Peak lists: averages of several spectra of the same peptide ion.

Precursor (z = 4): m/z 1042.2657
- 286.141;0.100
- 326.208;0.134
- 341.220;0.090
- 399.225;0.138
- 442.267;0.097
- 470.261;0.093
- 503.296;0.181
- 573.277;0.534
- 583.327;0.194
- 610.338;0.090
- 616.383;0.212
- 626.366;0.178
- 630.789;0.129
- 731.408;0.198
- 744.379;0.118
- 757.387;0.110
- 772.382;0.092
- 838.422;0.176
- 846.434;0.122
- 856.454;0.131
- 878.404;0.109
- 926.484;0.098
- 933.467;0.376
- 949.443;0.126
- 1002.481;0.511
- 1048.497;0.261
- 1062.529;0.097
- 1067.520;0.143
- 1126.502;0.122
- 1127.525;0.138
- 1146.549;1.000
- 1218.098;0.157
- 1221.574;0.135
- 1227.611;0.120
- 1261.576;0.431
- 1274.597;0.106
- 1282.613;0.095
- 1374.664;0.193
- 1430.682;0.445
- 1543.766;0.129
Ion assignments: 573.28 y(10)++; 1430.68 y(13); 933.47 y(8); 1048.50 y(9); 616.38 y(5); 731.41 y(6); 503.30 y(4); 1218.10 b(22)-H2O++; 399.23 int IGID; 856.45 b(7); 1543.77 y(14); 630.79 y(11)++; 846.43 y(7); 757.39 b(6); 1274.60 b(11); 286.14 int GID; 442.27 b(4); 772.38 y(14)++; 341.22 b(3); 610.34 b(5)-H2O
Hits:
* ILNTWEVSSDEVLASQEVHDISVAIGIDPDSDDLSQLR (confidence 0.90)
Modifications: none
Formula: C179H285N47O67
Share of listed intensity explained: 47%
Organism: Escherichia coli
Order taken from the database: I1-N3, W5-E6, S8-E11, V12-A24, G26-I27, S35-R38

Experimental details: The sample originates from Escherichia coli. The fragmentation method was HCD.